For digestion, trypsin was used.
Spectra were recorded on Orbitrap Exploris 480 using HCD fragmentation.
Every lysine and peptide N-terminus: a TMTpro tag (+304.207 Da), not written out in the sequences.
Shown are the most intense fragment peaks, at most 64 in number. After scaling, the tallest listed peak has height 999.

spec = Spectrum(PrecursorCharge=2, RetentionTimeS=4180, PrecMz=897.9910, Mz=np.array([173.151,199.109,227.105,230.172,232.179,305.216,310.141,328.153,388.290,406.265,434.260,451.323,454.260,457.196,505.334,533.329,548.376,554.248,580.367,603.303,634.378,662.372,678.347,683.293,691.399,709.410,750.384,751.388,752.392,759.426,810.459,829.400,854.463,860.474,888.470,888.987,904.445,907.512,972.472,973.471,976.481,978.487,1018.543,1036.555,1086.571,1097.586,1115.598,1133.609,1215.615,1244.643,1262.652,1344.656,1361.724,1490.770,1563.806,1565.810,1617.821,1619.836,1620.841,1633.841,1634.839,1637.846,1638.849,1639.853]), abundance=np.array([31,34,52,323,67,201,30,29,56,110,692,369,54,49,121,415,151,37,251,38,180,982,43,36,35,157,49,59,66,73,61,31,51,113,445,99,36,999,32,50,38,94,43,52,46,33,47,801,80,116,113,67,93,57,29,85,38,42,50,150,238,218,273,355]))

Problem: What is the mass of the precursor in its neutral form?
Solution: Using (m/z − 1.00728) × 2, the mass is 1793.967 Da.

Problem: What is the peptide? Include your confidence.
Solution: EVEPEPTEEK
Match confidence: 0.99

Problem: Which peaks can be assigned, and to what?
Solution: 199.109 internal-PT; 227.105 internal-EP; 305.216 cleaved tag; 310.141 internal-EPT-H2O; 328.153 internal-EPT; 406.265 a1; 434.260 b1; 451.323 y1; 454.260 y5 2+; 457.196 internal-EPTE; 505.334 a2; 533.329 b2; 554.248 internal-PEPTE; 580.367 y2; 634.378 a3; 662.372 b3; 683.293 internal-PEPTEE; 691.399 y3-H2O; 709.410 y3; 759.426 b4; 810.459 y4; 860.474 a5; 888.470 b5; 888.987 prec-H2O 2+; 907.512 y5; 1018.543 y6-H2O; 1036.555 y6; 1086.571 b7; 1115.598 y7-H2O; 1133.609 y7; 1215.615 b8; 1244.643 y8-H2O; 1262.652 y8; 1344.656 b9; 1361.724 y9